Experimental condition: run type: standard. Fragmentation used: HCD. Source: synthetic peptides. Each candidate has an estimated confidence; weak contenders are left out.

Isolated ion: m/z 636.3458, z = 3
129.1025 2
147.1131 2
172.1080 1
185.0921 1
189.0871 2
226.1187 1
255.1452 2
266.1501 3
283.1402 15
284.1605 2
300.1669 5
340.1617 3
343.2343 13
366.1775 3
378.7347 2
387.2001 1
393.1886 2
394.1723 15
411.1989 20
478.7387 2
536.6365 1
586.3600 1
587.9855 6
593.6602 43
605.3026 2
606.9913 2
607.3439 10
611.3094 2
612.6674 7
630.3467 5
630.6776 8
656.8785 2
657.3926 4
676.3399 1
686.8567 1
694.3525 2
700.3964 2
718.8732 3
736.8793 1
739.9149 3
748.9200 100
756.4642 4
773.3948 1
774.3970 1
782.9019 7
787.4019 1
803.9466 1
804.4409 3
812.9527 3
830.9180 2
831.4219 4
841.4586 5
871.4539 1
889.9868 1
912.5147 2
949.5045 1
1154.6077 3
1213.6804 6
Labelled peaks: 147.11 is y1 | 343.23 is y3 | 586.36 is y5 | 657.39 is y6 | 756.46 is y7 | 378.73 is y7 2+ | 1213.68 is y12 | 607.34 is y12 2+ | 656.88 is y13 2+ | 700.40 is y14 2+ | 748.92 is y15 2+ | 812.95 is y16 2+ | 841.46 is y17 2+ | 889.99 is y18 2+ | 593.66 is y18 3+ | 612.67 is y19 3+ | 226.12 is b3 | 283.14 is b4 | 411.20 is b5 | 694.35 is b8 | 782.90 is b17 2+ | 831.42 is b18 2+ | 129.10 is y1-H2O | 739.91 is y15-H2O 2+ | 803.95 is y16-H2O 2+ | 804.44 is y16-NH3 2+ | 393.19 is b5-H2O | 394.17 is b5-NH3 | 676.34 is b8-H2O | 773.39 is b9-H2O | 774.40 is b17-NH3 2+ | 255.15 is a4 | 630.35 is prec-H2O 3+ | 630.68 is prec-NH3 3+ | 185.09 is internal PS | 266.15 is internal PSV-H2O | 284.16 is internal PSV | 340.16 is internal GPGQ
Possible identities: {"AGPGQPSVPSSSVVAKDPVK": "99%"}
PTMs: none
Formula: C83H139N23O28
Precursor mass error: -0.2 ppm
Matched intensity: 88%
Bond coverage: 14 of 19
Precursor neutral mass: 1906.016 Da
Order not shown by the fragments: P9-V13, K16-D17